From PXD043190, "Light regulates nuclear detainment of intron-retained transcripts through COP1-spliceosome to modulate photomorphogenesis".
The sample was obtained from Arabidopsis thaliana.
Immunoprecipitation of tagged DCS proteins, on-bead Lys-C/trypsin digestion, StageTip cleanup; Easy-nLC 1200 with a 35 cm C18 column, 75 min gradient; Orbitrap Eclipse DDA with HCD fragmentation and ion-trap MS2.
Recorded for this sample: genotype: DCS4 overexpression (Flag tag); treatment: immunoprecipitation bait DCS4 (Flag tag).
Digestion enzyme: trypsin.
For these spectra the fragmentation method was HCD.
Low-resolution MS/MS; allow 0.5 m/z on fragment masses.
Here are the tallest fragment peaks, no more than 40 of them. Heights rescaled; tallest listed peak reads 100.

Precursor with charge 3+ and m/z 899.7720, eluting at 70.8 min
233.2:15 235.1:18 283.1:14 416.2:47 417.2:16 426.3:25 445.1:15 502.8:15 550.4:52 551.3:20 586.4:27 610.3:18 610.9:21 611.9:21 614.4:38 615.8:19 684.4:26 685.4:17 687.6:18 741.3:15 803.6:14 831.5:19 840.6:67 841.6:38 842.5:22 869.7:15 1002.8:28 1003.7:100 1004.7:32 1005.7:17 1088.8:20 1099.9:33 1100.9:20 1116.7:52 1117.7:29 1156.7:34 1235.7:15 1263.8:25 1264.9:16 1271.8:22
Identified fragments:
1003.7 → b8
840.6 → b7
550.4 → y10²⁺
1116.7 → b9
416.2 → y3
614.4 → b5
841.6 → b7 M+1
1099.9 → y10
1004.7 → b8 M+1
1117.7 → b9 M+1
1002.8 → y9
586.4 → y5
1263.8 → b10
1271.8 → y12
1100.9 → y10 M+1
1088.8 → a9
687.6 → y6
1264.9 → b10 M+1
417.2 → y3 M+1
Ranked matches:
1. RTENLPEYIFYDGPPFATGLPHY (confident, 99%)
Molecular formula: C128H177N29O36
Theoretical neutral mass: 2696.2911 Da
Mass error: +1.1 ppm
Matched intensity: 63%
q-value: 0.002
Neutral mass: 2696.294 Da
Termini: one end was not made by the enzyme